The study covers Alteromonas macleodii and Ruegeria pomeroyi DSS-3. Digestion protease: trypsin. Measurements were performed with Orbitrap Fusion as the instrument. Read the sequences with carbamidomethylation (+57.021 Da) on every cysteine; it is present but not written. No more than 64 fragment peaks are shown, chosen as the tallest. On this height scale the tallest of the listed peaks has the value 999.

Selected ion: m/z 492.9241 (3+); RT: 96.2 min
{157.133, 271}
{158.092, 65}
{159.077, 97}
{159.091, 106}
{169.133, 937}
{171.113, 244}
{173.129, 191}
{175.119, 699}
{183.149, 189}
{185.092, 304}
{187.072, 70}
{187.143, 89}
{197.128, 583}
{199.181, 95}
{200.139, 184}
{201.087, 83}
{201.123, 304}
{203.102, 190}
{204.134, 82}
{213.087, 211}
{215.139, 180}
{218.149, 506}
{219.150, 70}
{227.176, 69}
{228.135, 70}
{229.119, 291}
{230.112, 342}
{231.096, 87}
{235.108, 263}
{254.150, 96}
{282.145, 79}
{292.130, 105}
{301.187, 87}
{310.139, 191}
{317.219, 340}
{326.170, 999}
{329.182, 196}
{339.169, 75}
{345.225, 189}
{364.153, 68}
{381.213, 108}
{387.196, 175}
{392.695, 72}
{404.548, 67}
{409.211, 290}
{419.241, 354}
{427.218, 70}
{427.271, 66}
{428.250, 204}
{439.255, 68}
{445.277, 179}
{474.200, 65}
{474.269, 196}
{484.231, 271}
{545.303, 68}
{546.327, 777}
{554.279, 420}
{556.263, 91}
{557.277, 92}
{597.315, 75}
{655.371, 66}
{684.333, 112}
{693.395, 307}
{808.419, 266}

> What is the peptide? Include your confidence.
1) ETPVELDFTQVAK 99%

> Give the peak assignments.
218.149	y2
317.219	y3
445.277	y4
546.327	y5
693.395	y6
808.419	y7
231.096	b2
427.218	b4
556.263	b5
200.139	y2-H2O
201.123	y2-NH3
428.250	y4-NH3
213.087	b2-H2O
310.139	b3-H2O
409.211	b4-H2O
203.102	a2
326.170	int(PVE)
329.182	int(TQV)
364.153	int(DFT)
439.255	int(PVEL)
554.279	int(PVELD)
219.150	y2 M+1

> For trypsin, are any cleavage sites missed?
No, none.

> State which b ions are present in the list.
b2, b4 and b5.

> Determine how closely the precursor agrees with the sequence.
The mass error is -0.2 ppm, as the calculated m/z is 492.9242.

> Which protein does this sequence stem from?
Transcription termination/antitermination protein NusG (nusG, Q5LMP7, Ruegeria pomeroyi), residues 163 to 175.